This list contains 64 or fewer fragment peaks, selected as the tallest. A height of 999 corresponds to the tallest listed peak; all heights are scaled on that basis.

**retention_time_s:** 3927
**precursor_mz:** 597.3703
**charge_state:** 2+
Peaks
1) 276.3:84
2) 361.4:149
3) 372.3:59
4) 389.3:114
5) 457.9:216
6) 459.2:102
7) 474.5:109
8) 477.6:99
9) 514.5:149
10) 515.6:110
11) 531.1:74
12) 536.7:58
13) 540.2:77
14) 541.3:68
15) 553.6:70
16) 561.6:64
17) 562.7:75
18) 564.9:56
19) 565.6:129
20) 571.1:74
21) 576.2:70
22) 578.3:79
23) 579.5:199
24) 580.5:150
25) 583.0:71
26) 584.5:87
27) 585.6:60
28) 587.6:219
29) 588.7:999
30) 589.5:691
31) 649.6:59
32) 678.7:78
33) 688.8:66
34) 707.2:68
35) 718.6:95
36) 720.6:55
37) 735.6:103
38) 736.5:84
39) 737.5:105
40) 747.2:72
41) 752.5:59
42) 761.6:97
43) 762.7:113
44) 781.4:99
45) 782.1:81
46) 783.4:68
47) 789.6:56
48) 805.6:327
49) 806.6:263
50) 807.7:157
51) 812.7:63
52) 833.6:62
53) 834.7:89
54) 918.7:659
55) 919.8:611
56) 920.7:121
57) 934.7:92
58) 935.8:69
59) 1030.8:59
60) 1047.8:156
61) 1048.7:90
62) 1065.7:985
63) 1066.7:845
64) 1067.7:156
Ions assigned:
474.5: y4
587.6: y5
718.6: y6
805.6: y7
918.7: y8
1065.7: y9
276.3: b2
389.3: b3
720.6: b6
833.6: b7
934.7: b8
1047.8: b9
372.3: b3-NH3
1030.8: b9-NH3
579.5: a5
361.4: y3 or a3
588.7: p-H2O 2+
935.8: b8 isotope
1066.7: y9 isotope
Match: KFLSMLLTLK - confident, 99%
Molecular formula: C57H100N12O13S
Theoretical neutral mass: 1192.7254 Da
Bonds covered: 9 of 9
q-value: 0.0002
Protein match: Long-chain-fatty-acid--CoA ligase ACSBG1 (Acsbg1, Q99PU5)
Residues: 602-611
Taxon: Mus musculus
Measured neutral mass: 1192.726 Da
Residues the ladder does not order: none

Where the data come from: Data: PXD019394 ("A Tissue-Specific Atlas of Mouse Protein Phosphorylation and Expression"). The analysed material came from Mus musculus. Sample conditions: run type: fraction series; material: brain; extract: whole proteome, in-gel tryptic digest; fraction: 6. Digestion: trypsin. Peptides were fragmented with CID and the spectra were recorded on LTQ Orbitrap. The fragment scans are low resolution (about ±0.5 m/z).